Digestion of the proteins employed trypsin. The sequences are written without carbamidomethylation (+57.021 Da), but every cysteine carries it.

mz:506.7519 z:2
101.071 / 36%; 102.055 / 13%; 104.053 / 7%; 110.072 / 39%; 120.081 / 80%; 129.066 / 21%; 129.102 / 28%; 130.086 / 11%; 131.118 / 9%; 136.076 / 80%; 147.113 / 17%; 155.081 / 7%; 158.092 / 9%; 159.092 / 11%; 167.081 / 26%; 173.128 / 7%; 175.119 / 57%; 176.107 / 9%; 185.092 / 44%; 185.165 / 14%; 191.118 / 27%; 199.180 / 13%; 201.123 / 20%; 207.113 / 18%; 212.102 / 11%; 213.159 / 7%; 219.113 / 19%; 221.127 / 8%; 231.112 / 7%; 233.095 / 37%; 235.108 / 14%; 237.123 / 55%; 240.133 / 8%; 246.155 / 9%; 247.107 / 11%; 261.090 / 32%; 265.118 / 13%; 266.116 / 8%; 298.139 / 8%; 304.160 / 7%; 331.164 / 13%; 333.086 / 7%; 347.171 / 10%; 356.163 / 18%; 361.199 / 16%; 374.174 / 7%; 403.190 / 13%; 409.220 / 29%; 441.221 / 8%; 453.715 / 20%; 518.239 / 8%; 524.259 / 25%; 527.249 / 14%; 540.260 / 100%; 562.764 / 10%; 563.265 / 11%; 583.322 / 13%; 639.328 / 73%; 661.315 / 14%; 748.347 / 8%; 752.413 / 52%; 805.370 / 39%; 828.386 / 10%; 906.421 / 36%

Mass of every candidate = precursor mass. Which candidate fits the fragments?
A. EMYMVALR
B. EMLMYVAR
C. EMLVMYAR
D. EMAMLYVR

C; EMLVMYAR. Matching b and y ions: 3 for A, 6 for B, 8 for C and 3 for D.

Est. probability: 99%
Annotated peaks:
540.260,y4
136.076,immonium Y
639.328,y5
175.119,y1
752.413,y6
233.095,a2
261.090,b2
409.220,y3
356.163,b3-H2O
102.055,a1
158.092,y1-NH3
246.155,y2
104.053,immonium M
374.174,b3
Likely also present: GATYAFTGSHYWR/3 at m/z 506.24, with b2 129.066, y2 361.199, y3 524.259, y4 661.315, y5 748.347, y6 805.370, y7 906.421